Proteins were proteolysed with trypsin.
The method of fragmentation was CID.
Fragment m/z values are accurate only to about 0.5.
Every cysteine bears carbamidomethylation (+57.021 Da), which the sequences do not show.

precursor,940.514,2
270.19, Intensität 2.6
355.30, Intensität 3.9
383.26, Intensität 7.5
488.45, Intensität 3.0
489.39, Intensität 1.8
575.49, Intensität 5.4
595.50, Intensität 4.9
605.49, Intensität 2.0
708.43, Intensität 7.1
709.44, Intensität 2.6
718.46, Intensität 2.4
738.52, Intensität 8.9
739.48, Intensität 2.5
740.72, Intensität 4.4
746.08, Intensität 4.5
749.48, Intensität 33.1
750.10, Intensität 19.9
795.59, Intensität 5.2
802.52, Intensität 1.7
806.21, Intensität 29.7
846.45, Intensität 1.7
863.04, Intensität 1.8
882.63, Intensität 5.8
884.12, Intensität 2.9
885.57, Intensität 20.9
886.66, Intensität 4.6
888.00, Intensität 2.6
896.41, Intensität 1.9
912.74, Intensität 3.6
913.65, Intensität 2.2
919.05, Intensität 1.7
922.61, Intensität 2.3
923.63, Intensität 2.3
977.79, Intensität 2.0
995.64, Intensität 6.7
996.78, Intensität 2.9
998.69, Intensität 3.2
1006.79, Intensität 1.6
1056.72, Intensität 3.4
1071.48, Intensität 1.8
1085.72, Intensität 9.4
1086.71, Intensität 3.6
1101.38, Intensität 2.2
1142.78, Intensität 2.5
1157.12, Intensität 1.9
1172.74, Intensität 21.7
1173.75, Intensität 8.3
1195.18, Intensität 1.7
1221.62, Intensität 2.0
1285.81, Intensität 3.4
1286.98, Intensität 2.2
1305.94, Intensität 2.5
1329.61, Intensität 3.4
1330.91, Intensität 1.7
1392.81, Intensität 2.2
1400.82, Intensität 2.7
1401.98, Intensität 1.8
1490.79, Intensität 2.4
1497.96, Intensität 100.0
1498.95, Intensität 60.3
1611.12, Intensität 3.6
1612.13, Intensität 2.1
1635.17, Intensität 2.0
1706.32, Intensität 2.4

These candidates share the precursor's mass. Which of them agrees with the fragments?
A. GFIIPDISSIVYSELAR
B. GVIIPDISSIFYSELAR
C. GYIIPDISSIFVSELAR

Choice B (GVIIPDISSIFYSELAR). Matched b and y ions stand at 8 for A, 25 for B and 7 for C.

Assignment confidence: firm, 99%
Matched peaks:
mz,ion
1497.96,y13
1498.95,y13 isotope
749.48,y13^2
806.21,y14^2
1172.74,y10
885.57,y7
1085.72,y9
738.52,y6
1173.75,y10 isotope
383.26,b4
708.43,b7
995.64,b10
882.63,b9
575.49,y5
795.59,b8
595.50,b6
886.66,y7 isotope
1611.12,y14
1086.71,y9 isotope
1285.81,y11
998.69,y8
488.45,y4
996.78,b10 isotope
1400.82,y12
709.44,b7 isotope
270.19,b3
1142.78,b11
739.48,y6 isotope
1305.94,b12
1286.98,y11 isotope
1392.81,b13
1612.13,y14 isotope
977.79,b10-H2O
1401.98,y12 isotope